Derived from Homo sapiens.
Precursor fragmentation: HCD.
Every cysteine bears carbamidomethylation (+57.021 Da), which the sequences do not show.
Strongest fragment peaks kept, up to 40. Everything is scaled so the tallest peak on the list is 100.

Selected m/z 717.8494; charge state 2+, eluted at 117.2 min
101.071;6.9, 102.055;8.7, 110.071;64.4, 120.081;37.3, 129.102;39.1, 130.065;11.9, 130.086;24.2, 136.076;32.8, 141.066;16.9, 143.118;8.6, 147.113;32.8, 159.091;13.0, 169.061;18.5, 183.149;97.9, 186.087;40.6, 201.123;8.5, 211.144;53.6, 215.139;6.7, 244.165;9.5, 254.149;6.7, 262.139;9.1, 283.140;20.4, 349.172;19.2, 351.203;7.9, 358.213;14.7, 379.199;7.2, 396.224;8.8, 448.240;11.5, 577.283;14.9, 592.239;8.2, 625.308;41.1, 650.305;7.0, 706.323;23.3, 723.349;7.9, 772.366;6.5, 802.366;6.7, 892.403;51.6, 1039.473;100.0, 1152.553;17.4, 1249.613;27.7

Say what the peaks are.
y1 (147.113) | y2 (262.139) | y3 (349.172) | y4 (448.240) | y5 (577.283) | y6 (706.323) | y7 (892.403) | y8 (1039.473) | y9 (1152.553) | y10 (1249.613) | y10++ (625.308) | b2 (186.087) | b3 (283.140) | b4 (396.224) | y1-H2O (129.102) | y1-NH3 (130.086) | b2-NH3 (169.061) | b4-NH3 (379.199) | int PI-CO (183.149) | int PI (211.144) | int PIF (358.213) | int FWEE (592.239) | imm(E) (102.055) | imm(F) (120.081) | imm(W) (159.091)

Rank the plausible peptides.
ANPIFWEEVSDK - 99%

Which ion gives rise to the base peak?
m/z 1039.473 is labelled y8, which refers to the last 8 residues (FWEEVSDK), charge 1+.

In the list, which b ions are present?
b2, b3 and b4.

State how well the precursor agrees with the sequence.
From the calculated m/z, 717.8486, an error of +1.1 ppm follows.

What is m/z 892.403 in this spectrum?
Peak m/z 892.403 -> y7: the last 7 residues (WEEVSDK), charge 1+.